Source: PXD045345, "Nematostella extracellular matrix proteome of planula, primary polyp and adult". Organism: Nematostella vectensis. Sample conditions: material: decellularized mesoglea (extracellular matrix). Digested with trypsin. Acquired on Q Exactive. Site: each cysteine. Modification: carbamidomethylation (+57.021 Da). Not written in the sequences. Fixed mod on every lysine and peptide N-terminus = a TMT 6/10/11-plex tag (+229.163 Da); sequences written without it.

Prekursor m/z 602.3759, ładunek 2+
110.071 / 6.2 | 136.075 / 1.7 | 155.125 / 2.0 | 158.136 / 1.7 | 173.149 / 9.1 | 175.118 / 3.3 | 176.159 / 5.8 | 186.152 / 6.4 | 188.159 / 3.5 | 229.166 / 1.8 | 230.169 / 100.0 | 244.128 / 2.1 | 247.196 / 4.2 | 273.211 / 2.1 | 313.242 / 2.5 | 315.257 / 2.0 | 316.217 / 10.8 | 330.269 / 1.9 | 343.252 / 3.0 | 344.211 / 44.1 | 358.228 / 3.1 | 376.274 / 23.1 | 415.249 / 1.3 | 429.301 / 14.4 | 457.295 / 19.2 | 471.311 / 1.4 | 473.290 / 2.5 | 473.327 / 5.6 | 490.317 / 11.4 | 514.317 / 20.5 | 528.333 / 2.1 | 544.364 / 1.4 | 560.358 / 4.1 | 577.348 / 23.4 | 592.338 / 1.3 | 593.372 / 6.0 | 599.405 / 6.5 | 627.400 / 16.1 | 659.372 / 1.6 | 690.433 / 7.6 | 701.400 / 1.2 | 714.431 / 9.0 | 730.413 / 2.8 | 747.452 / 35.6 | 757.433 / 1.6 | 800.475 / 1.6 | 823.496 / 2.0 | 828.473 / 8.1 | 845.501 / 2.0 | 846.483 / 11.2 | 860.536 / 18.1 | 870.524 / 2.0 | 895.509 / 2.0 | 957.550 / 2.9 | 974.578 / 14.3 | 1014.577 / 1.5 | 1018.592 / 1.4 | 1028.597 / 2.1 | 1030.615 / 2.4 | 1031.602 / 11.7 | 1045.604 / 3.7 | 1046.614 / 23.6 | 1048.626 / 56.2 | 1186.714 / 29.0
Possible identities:
1) NLGLSNK [0.99]
Molecular formula: C47[13C]8H96N12[15N]2O15; Error: -1.3 ppm; Order taken from the database: none
Fragment assignments:
m/z 376.274: y1
m/z 490.317: y2
m/z 577.348: y3
m/z 690.433: y4
m/z 747.452: y5
m/z 860.536: y6
m/z 344.211: b1
m/z 457.295: b2
m/z 514.317: b3
m/z 627.400: b4
m/z 714.431: b5
m/z 828.473: b6
m/z 473.290: y2-17
m/z 316.217: a1
m/z 429.301: a2
m/z 599.405: a4
m/z 800.475: a6
m/z 593.372: p-18^2
m/z 230.169: cleaved tag